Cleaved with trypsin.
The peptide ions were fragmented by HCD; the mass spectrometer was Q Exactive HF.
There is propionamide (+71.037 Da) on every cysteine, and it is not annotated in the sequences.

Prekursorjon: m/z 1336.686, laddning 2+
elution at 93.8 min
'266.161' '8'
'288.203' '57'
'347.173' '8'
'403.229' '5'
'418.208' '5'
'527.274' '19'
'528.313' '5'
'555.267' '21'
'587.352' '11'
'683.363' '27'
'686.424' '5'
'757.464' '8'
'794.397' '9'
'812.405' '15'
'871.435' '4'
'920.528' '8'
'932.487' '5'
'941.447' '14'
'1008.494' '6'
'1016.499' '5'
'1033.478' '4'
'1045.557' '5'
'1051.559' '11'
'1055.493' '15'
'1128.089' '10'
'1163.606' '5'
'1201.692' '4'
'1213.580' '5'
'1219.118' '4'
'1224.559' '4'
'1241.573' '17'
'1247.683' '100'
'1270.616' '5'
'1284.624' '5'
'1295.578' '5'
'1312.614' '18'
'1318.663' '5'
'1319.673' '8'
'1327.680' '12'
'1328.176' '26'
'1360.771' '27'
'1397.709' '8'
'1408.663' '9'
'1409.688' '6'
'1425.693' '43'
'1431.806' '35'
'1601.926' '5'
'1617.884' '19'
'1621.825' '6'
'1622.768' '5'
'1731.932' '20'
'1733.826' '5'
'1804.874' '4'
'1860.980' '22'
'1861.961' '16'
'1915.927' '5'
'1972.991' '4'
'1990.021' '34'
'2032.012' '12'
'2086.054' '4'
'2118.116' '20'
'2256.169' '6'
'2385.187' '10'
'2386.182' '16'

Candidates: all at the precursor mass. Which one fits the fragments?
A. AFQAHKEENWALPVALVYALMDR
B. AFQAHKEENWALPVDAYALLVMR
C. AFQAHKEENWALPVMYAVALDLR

Answer: C

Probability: 99%
Peak assignments: 1247.68 y11, 288.20 y2, 1425.69 b12, 1431.81 y13, 1990.02 y17, 1360.77 y12, 683.36 b6, 1328.18 precursor-NH3++, 1860.98 y16, 555.27 b5, 2118.12 y18, 1731.93 y15, 1617.88 y14, 527.27 a5, 1312.61 b11, 1241.57 b10, 2386.18 b21 M+1, 1055.49 b9, 812.41 b7, 941.45 b8, 1327.68 precursor-H2O++, 587.35 y5, 1051.56 y9, 1128.09 y19++, 2385.19 b21, 794.40 b7-H2O, 1408.66 b12-NH3, 347.17 b3, 266.16 int(HK), 920.53 y8, 757.46 y7, 1621.83 b14, 1295.58 b11-NH3, 1915.93 b16, 1213.58 a10, 418.21 b4, 686.42 y6, 1284.62 a11, 1163.61 y20++, 403.23 y3, 2086.05 b18, 1972.99 y17-NH3, 1224.56 b10-NH3, 1219.12 y21-NH3++